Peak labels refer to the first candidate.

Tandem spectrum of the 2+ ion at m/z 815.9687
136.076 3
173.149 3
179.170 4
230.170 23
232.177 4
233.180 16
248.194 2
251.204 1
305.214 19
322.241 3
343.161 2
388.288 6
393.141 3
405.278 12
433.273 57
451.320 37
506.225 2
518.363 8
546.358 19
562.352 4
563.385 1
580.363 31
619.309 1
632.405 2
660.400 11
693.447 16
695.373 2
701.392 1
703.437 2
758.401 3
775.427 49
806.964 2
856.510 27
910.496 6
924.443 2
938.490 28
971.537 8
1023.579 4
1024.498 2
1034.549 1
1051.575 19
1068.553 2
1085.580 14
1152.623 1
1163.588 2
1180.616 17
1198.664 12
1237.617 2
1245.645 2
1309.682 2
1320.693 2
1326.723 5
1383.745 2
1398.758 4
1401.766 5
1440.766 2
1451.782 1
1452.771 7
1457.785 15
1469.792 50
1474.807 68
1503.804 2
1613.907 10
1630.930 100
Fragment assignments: 451.320 (y1), 580.363 (y2), 693.447 (y3), 856.510 (y4), 971.537 (y5), 1085.580 (y6), 1198.664 (y7), 433.273 (b1), 546.358 (b2), 660.400 (b3), 775.427 (b4), 938.490 (b5), 1051.575 (b6), 1180.616 (b7), 562.352 (y2-H2O), 1068.553 (y6-NH3), 758.401 (b4-NH3), 1034.549 (b6-NH3), 1163.588 (b7-NH3), 405.278 (a1), 518.363 (a2), 632.405 (a3), 910.496 (a5), 1023.579 (a6), 1152.623 (a7), 806.964 (precursor-H2O(2+)), 1630.930 (precursor), 343.161 (IND internal), 393.141 (NDY internal), 506.225 (INDY internal), 136.076 (immonium Y), 305.214 (whole tag)
Matches:
* [TMTpro]-QINDYIEK[TMTpro] (confidence 99%)
Mass error: +0.3 ppm | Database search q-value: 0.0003

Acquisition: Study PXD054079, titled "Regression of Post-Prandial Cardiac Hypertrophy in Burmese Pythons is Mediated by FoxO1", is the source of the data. Biological source: Python bivittatus. Sample conditions: material: heart ventricle tissue; mixed: pooled feeding timepoints (TMT multiplex). The protease here was trypsin. The instrument was Q Exactive HF-X. Charge deconvolution was applied to those fragments whose charge was readable.